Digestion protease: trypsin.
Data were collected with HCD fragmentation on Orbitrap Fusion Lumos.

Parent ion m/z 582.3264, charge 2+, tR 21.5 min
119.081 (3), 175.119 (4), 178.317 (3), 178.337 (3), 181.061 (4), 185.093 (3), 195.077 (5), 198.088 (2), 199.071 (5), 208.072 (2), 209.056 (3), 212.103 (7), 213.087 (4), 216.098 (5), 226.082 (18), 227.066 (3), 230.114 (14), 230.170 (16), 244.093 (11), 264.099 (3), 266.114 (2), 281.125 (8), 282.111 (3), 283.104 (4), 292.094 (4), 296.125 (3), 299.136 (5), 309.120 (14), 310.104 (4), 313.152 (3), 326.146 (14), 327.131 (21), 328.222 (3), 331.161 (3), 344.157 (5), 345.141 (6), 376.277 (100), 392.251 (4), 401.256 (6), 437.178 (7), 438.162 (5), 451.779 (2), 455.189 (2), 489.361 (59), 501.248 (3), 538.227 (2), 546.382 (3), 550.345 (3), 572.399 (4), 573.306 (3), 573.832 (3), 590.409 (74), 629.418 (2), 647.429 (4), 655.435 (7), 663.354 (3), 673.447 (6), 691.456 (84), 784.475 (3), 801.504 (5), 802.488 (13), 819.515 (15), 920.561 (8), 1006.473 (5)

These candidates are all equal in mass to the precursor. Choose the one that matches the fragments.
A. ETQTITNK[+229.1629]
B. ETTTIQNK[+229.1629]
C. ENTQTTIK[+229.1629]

The answer is C, ENTQTTIK[+229.1629]. b and y ion matches: 1 for A, 1 for B and 8 for C.

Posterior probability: 99%
Annotated peaks:
376.277 y1
489.361 y2
590.409 y3
691.456 y4
819.515 y5
920.561 y6
244.093 b2
345.141 b3
572.399 y3-H2O
673.447 y4-H2O
801.504 y5-H2O
802.488 y5-NH3
401.256 y5-H2O 2+
451.779 y6-H2O 2+
226.082 b2-H2O
227.066 b2-NH3
327.131 b3-H2O
455.189 b4-H2O
216.098 a2
212.103 TQ-H2O internal
230.114 TQ internal
313.152 TQT-H2O internal
326.146 NTQ-H2O internal
331.161 TQT internal
344.157 NTQ internal
230.170 cleaved tag